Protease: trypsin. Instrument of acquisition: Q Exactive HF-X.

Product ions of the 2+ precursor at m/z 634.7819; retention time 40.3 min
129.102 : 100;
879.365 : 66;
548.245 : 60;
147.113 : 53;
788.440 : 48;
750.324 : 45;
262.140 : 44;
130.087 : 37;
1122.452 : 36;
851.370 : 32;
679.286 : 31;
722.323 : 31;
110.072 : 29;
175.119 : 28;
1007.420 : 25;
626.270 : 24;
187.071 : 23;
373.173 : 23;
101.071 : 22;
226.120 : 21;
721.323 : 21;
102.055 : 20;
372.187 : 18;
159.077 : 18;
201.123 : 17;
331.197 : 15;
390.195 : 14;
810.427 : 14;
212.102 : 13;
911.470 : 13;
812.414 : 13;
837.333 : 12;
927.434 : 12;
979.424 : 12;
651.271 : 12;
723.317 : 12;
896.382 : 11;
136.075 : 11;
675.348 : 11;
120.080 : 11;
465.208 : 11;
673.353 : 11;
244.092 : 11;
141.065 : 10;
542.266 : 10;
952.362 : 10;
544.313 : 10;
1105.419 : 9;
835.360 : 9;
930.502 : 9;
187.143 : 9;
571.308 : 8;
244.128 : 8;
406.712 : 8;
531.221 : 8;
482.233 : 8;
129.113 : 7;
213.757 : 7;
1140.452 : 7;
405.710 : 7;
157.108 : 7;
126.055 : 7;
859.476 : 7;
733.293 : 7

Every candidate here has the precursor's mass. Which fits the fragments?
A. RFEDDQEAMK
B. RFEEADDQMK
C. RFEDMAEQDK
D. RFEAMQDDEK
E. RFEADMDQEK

Choose C, RFEDMAEQDK. The matched b and y ions number 4 for A, 2 for B, 10 for C, 2 for D and 3 for E.

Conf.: very high
Fragment matches: 101.071 (imm. Q), 102.055 (imm. E), 120.080 (imm. F), 129.102 (y1-H2O), 129.113 (a1), 130.087 (y1-NH3), 147.113 (y1), 244.092 (int(QD)), 244.128 (y2-H2O), 262.140 (y2), 372.187 (y3-H2O), 373.173 (y3-NH3), 390.195 (y3), 531.221 (b4-NH3), 548.245 (b4), 626.270 (parent-NH3^2), 679.286 (b5), 721.323 (y6), 722.323 (a6), 733.293 (b6-NH3), 750.324 (b6), 851.370 (a7), 879.365 (b7), 979.424 (a8), 1007.420 (b8), 1105.419 (b9-NH3), 1122.452 (b9)